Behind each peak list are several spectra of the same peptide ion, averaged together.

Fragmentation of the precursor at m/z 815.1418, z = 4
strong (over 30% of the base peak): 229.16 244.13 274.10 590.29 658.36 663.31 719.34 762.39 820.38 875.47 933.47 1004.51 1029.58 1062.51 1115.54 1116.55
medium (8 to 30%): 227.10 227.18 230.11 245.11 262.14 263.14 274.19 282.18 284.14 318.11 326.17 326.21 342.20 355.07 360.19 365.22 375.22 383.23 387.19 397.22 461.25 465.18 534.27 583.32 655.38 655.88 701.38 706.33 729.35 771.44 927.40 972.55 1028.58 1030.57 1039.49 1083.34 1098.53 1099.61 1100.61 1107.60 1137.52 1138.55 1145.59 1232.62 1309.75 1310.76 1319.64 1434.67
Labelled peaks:
m/z 461.25: y4
m/z 590.29: y5
m/z 719.34: y6
m/z 820.38: y7
m/z 933.47: y8
m/z 1062.51: y9
m/z 1232.62: y11
m/z 1319.64: y12
m/z 1434.67: y13
m/z 318.11: b3
m/z 465.18: b4
m/z 706.33: b6
m/z 1039.49: b9
m/z 387.19: internal-SGLE
Candidate sequences:
- MDAFIQYGIVAGVQAMQDSGLEITEENATR - 0.90
Monoisotopic mass: 3256.5380 Da
Share of listed intensity explained: 26%
Protein match: 3-oxoacyl-[acyl-carrier-protein] synthase 2 (fabF, P0AAI5)
Position in protein: 71-100

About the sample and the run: The sample derives from Escherichia coli. Fragmented using HCD.